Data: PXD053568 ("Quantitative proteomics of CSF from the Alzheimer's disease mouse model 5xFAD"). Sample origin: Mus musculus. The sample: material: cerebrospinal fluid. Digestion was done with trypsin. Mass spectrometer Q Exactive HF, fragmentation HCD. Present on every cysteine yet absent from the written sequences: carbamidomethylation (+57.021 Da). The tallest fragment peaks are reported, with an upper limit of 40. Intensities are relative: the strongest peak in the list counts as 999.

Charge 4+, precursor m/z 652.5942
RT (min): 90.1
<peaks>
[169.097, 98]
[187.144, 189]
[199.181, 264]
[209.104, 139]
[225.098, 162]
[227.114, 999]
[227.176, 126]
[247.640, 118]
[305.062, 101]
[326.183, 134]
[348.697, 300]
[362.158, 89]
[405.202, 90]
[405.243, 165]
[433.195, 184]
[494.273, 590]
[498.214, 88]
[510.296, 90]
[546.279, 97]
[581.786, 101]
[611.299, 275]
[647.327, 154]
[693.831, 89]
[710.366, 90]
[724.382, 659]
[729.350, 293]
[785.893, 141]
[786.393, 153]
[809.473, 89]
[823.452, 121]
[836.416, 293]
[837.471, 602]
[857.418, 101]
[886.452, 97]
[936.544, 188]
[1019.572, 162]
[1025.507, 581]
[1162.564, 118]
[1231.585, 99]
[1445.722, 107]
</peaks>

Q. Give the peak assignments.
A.
227.11  y(2)
326.18  y(3)
494.27  y(5)
247.64  y(5)++
857.42  y(8)
1025.51  y(10)
1162.56  y(11)
581.79  y(11)++
693.83  y(13)++
729.35  y(14)++
785.89  y(15)++
836.42  y(16)++
227.18  b(2)
611.30  b(5)
724.38  b(6)
837.47  b(7)
209.10  y(2)-H2O
1019.57  b(9)-H2O
199.18  a(2)
809.47  a(7)
169.10  int(PA)
225.10  int(SH)
362.16  int(SHH)
433.20  int(ASHH)
498.21  int(LSHC)
786.39  y(15)++ isotope

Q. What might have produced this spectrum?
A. LLSHCLLVTLASHHPADFTPAVHA
Confidence: very strong
Close rivals: none

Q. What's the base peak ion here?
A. You are looking at y(2) at m/z 227.114, which corresponds to the last 2 residues (HA), charge 1+.

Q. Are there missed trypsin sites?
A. The peptide contains none.

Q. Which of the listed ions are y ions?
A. y2, y3, y5, y8, y10, y11, y13, y14, y15 and y16.

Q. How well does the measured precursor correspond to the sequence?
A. Theory gives m/z 652.5930; the error is then +1.9 ppm.